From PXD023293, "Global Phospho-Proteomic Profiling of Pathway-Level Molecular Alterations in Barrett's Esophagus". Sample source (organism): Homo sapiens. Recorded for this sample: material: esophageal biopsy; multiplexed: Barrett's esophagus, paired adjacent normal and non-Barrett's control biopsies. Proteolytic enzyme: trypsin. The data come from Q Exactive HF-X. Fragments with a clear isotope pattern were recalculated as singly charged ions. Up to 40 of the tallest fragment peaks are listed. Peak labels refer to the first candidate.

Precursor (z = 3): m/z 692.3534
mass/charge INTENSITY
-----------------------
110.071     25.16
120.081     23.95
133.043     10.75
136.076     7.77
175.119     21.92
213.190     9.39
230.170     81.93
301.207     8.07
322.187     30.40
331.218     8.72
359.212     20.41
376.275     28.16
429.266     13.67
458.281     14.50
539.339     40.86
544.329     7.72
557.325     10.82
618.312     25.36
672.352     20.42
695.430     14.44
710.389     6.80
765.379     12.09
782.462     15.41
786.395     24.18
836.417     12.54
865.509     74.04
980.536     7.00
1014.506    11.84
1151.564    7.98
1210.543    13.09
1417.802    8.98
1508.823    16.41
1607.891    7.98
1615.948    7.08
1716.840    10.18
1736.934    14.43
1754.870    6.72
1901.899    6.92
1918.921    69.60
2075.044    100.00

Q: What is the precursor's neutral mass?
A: 2074.038 Da. Working: subtract the proton mass 1.00728 from the m/z, then multiply by 3.

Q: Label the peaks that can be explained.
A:
precursor 2075.044
intact tag 230.170
y(5) 865.509
y(2) 322.187
b(3) 618.312
immonium F 120.081
y(1) 175.119
b(1) 359.212
b(2) 458.281
b(8) 1210.543
b(5) 836.417
b(4) 765.379
immonium C(cam) 133.043
y(12) 1716.840
a(1) 331.218
internal GK(tmt)E 544.329
y(6) 980.536

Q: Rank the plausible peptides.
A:
1. (tmt)-EVC(cam)FAC(cam)VDGK(tmt)EFR | high

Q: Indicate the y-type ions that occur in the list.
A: y1, y2, y5, y6 and y12.

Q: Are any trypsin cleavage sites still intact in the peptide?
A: missed=1; after K10.

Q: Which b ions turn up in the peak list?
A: b1, b2, b3, b4, b5 and b8.